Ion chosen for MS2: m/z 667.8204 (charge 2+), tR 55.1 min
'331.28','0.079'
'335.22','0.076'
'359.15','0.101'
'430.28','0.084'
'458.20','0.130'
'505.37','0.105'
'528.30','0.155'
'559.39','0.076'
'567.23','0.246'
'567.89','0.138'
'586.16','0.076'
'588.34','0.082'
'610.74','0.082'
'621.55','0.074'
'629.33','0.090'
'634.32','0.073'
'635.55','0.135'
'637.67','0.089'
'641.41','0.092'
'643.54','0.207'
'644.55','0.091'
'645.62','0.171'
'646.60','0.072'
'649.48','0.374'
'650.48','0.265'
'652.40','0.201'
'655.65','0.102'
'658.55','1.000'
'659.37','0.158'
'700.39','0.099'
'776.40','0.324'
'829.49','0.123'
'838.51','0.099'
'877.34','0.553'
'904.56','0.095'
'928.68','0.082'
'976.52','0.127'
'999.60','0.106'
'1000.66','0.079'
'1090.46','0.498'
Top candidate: LMNVTSTYYDK - 0.99
Mods: none
Formula: C59H91N13O20S
Precursor mass error: +2.9 ppm
Explained intensity: 46%
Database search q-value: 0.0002
Species: Staphylococcus aureus
Stretches of unproven order: L1-M2, S6-T7, Y8-K11
Matched peaks:
m/z 331.28: a3
m/z 359.15: b3
m/z 430.28: a4 or y7-H2O 2+
m/z 458.20: b4
m/z 559.39: b5
m/z 588.34: y4
m/z 629.33: b6-NH3
m/z 658.55: p-H2O 2+
m/z 776.40: y6
m/z 877.34: y7
m/z 976.52: y8
m/z 1090.46: y9

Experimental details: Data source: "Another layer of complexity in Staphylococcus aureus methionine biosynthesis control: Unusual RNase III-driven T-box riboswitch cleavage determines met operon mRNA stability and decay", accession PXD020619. Sample origin: Staphylococcus aureus subsp. aureus str. Newman. Recorded for this sample: strain: Newman; material: cells; medium: chemically defined medium without methionine; treatment: methionine addition after methionine deprivation; dose: 10 mM methionine; time: 60 min after methionine addition; method: Orbitrap Elite, label-free. The sample was digested using trypsin. The technique used to fragment the peptides was CID. Fragment m/z values are accurate only to about 0.5.